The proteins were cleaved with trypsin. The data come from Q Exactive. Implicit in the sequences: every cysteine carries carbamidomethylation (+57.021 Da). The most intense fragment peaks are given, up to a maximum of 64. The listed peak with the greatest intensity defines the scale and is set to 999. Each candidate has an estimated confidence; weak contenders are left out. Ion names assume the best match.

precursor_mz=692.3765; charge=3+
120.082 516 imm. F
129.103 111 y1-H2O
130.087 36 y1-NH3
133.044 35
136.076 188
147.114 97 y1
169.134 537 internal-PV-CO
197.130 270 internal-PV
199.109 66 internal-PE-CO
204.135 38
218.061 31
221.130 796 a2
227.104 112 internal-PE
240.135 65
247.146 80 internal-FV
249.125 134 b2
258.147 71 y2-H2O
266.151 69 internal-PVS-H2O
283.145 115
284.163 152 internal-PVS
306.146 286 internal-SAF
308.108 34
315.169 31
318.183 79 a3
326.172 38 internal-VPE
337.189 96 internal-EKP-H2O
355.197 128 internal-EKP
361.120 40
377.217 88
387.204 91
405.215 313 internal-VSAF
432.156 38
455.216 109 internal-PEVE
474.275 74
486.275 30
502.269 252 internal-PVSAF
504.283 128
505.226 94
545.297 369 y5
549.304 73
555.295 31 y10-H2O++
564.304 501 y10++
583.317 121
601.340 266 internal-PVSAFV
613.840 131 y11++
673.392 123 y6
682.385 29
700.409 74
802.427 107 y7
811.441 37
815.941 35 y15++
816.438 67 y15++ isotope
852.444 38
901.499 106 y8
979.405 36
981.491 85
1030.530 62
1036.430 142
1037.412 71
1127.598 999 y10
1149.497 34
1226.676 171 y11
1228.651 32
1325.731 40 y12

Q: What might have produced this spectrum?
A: TFPVSAFVVPEVEKPATEK, 0.99

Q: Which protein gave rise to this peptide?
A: (thale cress) hypothetical protein (At1g56580, A0A178WAJ6), residues 132 to 150.

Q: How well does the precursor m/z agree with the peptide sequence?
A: Calc. m/z 692.3735, error +4.3 ppm.

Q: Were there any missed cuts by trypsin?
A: None were missed.

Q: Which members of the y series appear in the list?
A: y1, y5, y6, y7, y8, y10, y11, y12 and y15.